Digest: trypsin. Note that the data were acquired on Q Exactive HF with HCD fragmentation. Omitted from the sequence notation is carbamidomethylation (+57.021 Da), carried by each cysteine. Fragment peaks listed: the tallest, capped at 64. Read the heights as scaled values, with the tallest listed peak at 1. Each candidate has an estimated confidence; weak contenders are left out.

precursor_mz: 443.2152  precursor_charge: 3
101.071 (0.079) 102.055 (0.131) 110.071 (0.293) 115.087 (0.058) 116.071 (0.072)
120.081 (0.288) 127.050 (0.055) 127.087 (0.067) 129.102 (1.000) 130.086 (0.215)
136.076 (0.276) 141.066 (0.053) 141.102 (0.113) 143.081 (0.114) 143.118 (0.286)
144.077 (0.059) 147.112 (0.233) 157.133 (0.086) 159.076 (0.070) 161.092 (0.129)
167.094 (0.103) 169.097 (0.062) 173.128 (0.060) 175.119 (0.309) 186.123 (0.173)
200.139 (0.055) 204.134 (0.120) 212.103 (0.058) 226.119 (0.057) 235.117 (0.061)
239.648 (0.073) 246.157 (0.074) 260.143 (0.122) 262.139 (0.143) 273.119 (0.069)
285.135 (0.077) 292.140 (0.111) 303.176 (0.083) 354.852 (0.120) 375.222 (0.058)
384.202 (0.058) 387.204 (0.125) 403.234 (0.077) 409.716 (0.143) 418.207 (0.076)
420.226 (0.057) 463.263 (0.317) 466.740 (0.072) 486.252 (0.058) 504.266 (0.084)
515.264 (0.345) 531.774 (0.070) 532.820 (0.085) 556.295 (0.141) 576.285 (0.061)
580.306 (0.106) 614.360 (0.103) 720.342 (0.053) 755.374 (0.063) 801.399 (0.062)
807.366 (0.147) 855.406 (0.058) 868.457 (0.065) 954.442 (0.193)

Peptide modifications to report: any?
Negative.

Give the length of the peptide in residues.
Peptide length = 12 residues.

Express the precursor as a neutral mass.
Subtract 1.00728 from the m/z and multiply the result by 3: 1326.624 Da.

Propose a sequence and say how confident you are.
TSGKFSSEELDK
Match confidence: 0.98
Next best: -

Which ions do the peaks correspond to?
[(102.055, "imm. E"), (120.081, "imm. F"), (129.102, "y1-18"), (130.086, "y1-17"), (147.112, "y1"), (161.092, "a2"), (262.139, "y2"), (375.222, "y3"), (486.252, "y4-18"), (504.266, "y4"), (720.342, "y6"), (807.366, "y7"), (954.442, "y8")]

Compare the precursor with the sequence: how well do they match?
Theoretical m/z = 443.2174, thus error = -4.9 ppm.